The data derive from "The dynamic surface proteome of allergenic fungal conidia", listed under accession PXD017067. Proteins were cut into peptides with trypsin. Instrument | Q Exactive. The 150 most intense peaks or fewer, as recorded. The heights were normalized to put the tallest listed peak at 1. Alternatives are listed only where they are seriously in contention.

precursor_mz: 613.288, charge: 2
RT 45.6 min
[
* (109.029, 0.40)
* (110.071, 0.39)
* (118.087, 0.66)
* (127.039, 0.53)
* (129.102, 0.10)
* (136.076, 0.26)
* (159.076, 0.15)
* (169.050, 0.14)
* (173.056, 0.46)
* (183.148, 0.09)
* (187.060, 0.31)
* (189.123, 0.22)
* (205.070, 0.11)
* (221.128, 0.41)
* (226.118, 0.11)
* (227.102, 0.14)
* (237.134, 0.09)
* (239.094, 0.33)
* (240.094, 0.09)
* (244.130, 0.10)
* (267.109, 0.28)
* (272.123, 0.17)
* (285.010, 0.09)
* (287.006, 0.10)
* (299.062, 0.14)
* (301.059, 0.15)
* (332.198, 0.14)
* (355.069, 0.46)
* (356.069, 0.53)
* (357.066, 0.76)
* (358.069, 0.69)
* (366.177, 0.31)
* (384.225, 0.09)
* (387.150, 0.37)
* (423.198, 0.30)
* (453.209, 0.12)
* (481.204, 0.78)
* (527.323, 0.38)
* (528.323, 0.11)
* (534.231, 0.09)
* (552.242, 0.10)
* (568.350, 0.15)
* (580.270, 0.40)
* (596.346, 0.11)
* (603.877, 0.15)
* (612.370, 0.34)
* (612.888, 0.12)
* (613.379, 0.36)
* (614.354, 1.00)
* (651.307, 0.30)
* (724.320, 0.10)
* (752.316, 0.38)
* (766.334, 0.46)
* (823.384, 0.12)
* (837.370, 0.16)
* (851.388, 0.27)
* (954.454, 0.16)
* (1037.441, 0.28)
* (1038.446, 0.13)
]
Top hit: DGVDVEHVADAV (99%)
Calculated monoisotopic mass: 1224.5622 Da | Share of listed intensity explained: 31% | Bonds covered: 7 of 11 | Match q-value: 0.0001 | Measured neutral mass: 1224.561 Da | Specificity: one end was not made by the enzyme | Order not shown by the fragments: D1-G2, V5-H7, A9-D10
Identified fragments: 110.071 is immonium H, 118.087 is y1, 173.056 is b2, 189.123 is y2, 244.130 is a3, 272.123 is b3, 366.177 is int. VEH, 387.150 is b4, 423.198 is int. HVAD, 481.204 is int. DVEH, 724.320 is a7, 752.316 is b7, 851.388 is b8, 954.454 is y9, 1037.441 is b10, 1038.446 is b10 13C